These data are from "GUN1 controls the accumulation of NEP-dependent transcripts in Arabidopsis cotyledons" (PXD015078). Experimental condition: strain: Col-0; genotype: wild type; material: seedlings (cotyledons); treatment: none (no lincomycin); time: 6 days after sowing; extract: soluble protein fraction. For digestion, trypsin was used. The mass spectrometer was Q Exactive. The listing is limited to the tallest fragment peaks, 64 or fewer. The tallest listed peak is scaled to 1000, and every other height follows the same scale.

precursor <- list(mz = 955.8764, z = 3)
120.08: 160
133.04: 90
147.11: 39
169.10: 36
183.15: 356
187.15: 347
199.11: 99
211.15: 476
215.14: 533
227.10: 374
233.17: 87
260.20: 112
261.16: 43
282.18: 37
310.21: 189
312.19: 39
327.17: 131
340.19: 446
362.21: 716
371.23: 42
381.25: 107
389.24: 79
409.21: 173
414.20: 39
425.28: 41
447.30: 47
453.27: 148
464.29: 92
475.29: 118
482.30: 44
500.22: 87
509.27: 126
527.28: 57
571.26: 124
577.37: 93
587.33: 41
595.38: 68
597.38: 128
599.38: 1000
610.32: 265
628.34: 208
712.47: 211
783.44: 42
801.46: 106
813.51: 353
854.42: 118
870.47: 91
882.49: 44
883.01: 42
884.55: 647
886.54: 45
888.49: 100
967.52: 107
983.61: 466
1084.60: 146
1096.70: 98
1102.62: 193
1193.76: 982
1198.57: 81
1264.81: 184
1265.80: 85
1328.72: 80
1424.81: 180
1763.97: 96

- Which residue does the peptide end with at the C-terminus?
  K, that is, lysine.

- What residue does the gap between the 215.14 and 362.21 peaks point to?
  The interval measures 147.07 and matches phenylalanine (F), residue mass 147.07.

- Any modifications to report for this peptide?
  Yes, namely carbamidomethylation on C15.

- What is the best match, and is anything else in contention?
  1. TIFLPTGASLTPEIC(+57.02)APLVATLPLEIK [99%]

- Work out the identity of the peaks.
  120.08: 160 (Imm-F)
133.04: 90 (Imm-C(cam))
147.11: 39 (y1)
169.10: 36 (int(AP))
183.15: 356 (int(LP-CO))
187.15: 347 (a2)
199.11: 99 (int(PT))
211.15: 476 (int(LP))
215.14: 533 (b2)
227.10: 374 (int(PE))
233.17: 87 (int(IF-CO))
260.20: 112 (y2)
261.16: 43 (int(IF))
282.18: 37 (int(APL))
310.21: 189 (int(PLV))
312.19: 39 (int(LPT))
327.17: 131 (int(PTGA))
340.19: 446 (int(PEI))
362.21: 716 (b3)
371.23: 42 (y3-H2O)
381.25: 107 (int(APLV))
389.24: 79 (y3)
409.21: 173 (?)
414.20: 39 (int(PTGAS))
425.28: 41 (int(TLPL))
447.30: 47 (a4)
453.27: 148 (int(LPLE))
464.29: 92 (?)
475.29: 118 (b4)
482.30: 44 (int(PLVAT))
500.22: 87 (int(PEIC(+57.02)))
509.27: 126 (?)
527.28: 57 (?)
571.26: 124 (int(PEIC(+57.02)A))
577.37: 93 (?)
587.33: 41 (?)
595.38: 68 (int(PLVATL))
597.38: 128 (y11 2+)
599.38: 1000 (y5)
610.32: 265 (?)
628.34: 208 (?)
712.47: 211 (y6)
783.44: 42 (b8-H2O)
801.46: 106 (b8)
813.51: 353 (y7)
854.42: 118 (?)
870.47: 91 (b9-H2O)
882.49: 44 (?)
883.01: 42 (?)
884.55: 647 (y8)
886.54: 45 (?)
888.49: 100 (b9)
967.52: 107 (?)
983.61: 466 (y9)
1084.60: 146 (b11-H2O)
1096.70: 98 (y10)
1102.62: 193 (b11)
1193.76: 982 (y11)
1198.57: 81 (?)
1264.81: 184 (y12)
1265.80: 85 (?)
1328.72: 80 (b13)
1424.81: 180 (y13)
1763.97: 96 (?)

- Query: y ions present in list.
  y1, y2, y3, y5, y6, y7, y8, y9, y10, y11, y12 and y13.

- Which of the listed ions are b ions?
  b2, b3, b4, b8, b9, b11 and b13.